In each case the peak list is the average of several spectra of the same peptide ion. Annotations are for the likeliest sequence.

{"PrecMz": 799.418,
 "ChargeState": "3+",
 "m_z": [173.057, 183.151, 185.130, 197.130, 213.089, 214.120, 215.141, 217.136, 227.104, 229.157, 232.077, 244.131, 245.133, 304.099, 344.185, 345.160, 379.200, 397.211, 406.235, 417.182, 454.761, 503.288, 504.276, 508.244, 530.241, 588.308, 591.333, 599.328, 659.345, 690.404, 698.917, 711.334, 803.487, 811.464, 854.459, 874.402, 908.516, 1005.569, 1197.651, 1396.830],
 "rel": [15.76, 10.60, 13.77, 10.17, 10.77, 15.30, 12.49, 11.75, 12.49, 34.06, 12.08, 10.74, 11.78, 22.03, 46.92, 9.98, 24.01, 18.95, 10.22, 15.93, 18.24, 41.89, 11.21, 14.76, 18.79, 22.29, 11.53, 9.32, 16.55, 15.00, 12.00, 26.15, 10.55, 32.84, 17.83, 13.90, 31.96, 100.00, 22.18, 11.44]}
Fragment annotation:
  811.464 y7
  406.235 y7++
  908.516 y8
  454.761 y8++
  1005.569 y9
  503.288 y9++
  397.211 b4
  711.334 b7
  874.402 b8
  379.200 b4-H2O
  508.244 b5-H2O
  185.130 internal-AL
  197.130 internal-LT-H2O
  215.141 internal-LT
  227.104 internal-PE
  344.185 internal-LTE
Leading candidate: Q(-17.03)ALTEQGYYLQLPPPPEDLLK
How sure: highly likely, 90%
Formula: C112H170N24O34 | Monoisotopic mass: 2395.2311 Da | Source protein: Protein YcgL (ycgL, P0AB43) | Position in protein: 73-93

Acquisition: Sample: Escherichia coli. These are HCD spectra.